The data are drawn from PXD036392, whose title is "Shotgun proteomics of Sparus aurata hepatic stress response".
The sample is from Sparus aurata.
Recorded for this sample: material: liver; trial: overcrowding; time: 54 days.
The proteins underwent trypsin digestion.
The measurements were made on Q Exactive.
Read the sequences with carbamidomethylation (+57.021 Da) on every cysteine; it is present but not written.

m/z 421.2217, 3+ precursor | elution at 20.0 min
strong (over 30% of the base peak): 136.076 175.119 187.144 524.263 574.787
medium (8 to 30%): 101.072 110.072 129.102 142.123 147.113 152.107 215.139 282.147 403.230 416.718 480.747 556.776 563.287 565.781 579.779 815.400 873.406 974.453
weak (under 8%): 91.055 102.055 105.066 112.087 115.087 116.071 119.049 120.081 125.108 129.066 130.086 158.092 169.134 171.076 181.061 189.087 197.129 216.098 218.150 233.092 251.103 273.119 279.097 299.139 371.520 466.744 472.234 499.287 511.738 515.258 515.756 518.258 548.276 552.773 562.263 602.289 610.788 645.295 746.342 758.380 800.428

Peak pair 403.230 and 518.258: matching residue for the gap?
With a residue mass of 115.027, aspartate (D) matches the gap of 115.028.

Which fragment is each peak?
175.119 y1 +R, 403.230 y3 +LD, 518.258 y4 +D, 416.718 y7 2+ +GTR, 480.747 y8 2+ +Q, 524.263 y9 2+ +S, 574.787 y10 2+ +T, 215.139 b2 +LT, 158.092 y1-NH3, 273.119 y2-NH3, 758.380 y6-NH3, 815.400 y7-NH3, 472.234 y8-NH3 2+, 515.258 y9-H2O 2+, 565.781 y10-H2O 2+, 197.129 b2-H2O, 187.144 a2, 171.076 internal TS-H2O, 189.087 internal TS, 216.098 internal SQ, 101.072 imm Q, 112.087 imm R-NH3

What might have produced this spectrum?
LTSQGTRDLDR, 0.99

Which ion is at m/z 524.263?
The ion at m/z 524.263 is y9 2+, corresponding to the last 9 residues (SQGTRDLDR), charge 2+.

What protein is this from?
Small ribosomal subunit protein eS19 (rps19, A0A671WK83), residues 123 to 133.

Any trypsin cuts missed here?
1, on the C-terminal side of R7.